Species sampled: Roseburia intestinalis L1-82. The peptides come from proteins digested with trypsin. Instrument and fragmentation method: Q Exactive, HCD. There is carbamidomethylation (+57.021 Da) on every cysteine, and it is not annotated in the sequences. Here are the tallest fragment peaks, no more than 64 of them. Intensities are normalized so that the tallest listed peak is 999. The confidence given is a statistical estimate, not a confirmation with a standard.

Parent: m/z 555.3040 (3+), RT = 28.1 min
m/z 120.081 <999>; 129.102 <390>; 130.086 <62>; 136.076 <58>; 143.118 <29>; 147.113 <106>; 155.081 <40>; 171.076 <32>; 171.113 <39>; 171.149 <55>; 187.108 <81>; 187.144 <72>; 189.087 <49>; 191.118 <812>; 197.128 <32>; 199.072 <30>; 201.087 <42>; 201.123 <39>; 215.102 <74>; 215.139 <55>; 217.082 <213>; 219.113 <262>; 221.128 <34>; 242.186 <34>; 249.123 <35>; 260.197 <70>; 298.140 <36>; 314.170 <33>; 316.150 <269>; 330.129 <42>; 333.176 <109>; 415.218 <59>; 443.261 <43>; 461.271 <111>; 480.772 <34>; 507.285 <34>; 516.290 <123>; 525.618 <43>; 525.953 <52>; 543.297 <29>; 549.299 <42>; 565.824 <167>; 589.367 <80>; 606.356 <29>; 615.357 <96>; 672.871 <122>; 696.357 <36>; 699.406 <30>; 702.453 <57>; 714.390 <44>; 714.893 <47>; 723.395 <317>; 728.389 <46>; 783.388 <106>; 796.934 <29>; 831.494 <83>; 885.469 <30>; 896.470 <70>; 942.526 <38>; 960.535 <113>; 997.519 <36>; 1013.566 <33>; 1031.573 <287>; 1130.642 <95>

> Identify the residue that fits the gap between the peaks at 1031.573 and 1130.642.
gap=99.069; residue=valine (V); residue mass=99.068

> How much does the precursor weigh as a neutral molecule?
Multiplying (m/z − 1.00728) by 3 gives a neutral mass of 1662.890 Da.

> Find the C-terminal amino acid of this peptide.
Lysine, written K.

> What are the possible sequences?
AFTDVVAEELKKGEK
Assignment confidence: 99%
Alternatives: none close

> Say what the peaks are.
{"y1": 147.113, "y3": 333.176, "y4": 461.271, "y5": 589.367, "y6": 702.453, "y7": 831.494, "y8": 960.535, "y8++": 480.772, "y9": 1031.573, "y9++": 516.290, "y10": 1130.642, "y10++": 565.824, "y11++": 615.357, "y12++": 672.871, "y13++": 723.395, "y14++": 796.934, "b2": 219.113, "y1-H2O": 129.102, "y1-NH3": 130.086, "y3-NH3": 316.150, "y4-H2O": 443.261, "y8-H2O": 942.526, "y9-H2O": 1013.566, "y9-H2O++": 507.285, "y11-H2O++": 606.356, "y13-H2O++": 714.390, "a2": 191.118, "parent-H2O+++": 549.299, "internal VA-CO": 143.118, "internal VA": 171.113, "internal DV-CO": 187.108, "internal TD-CO": 189.087, "internal TD-H2O": 199.072, "internal AE": 201.087, "internal DV": 215.102, "internal TD": 217.082, "internal FT-CO": 221.128, "internal LK": 242.186, "internal FT": 249.123, "internal DVV": 314.170, "internal AEE": 330.129, "internal TDVV": 415.218, "F immonium": 120.081, "y13-H2O++ isotope": 714.893}

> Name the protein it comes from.
DNA-binding protein HU (hup, C7G8F4), residues 27 to 41.